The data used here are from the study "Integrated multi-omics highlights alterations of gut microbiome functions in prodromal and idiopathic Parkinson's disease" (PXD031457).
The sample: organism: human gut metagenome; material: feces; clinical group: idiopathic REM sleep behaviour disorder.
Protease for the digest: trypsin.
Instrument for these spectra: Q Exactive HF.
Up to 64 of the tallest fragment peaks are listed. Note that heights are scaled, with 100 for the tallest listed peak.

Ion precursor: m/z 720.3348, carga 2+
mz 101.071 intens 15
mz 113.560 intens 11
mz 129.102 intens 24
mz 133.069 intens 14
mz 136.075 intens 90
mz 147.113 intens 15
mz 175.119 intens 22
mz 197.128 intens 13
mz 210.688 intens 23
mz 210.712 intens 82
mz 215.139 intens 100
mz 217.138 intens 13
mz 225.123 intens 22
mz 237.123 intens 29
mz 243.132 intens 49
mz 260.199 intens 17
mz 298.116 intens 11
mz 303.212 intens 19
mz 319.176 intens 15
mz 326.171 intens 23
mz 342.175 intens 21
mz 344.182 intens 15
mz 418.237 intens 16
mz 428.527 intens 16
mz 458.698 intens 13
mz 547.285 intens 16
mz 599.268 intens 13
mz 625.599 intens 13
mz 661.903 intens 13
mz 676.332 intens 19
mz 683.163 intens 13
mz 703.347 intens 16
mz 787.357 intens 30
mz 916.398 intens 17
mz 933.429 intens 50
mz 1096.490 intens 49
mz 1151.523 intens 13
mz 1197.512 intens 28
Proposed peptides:
- ELTYQT(fo)EEDRK - probable
Modifications: formylation on T6 | Elemental formula: C60H94N16O25 | Mass error: -1.8 ppm | Cleavages seen: 8 of 10 | Measured neutral mass: 1438.655 Da | Order not shown by the fragments: E1-L2, Q5-T6
Fragment assignments: Imm-Q (101.071), y(1)-H2O (129.102), Imm-Y (136.075), y(1) (147.113), a(2) (215.139), b(2)-H2O (225.123), b(2) (243.132), y(2) (303.212), b(3)-H2O (326.171), b(3) (344.182), y(3) (418.237), y(7)-NH3^2 (458.698), y(4) (547.285), y(9)^2 (599.268), y(5) (676.332), y(6)-H2O (787.357), y(7)-NH3 (916.398), y(7) (933.429), y(8) (1096.490)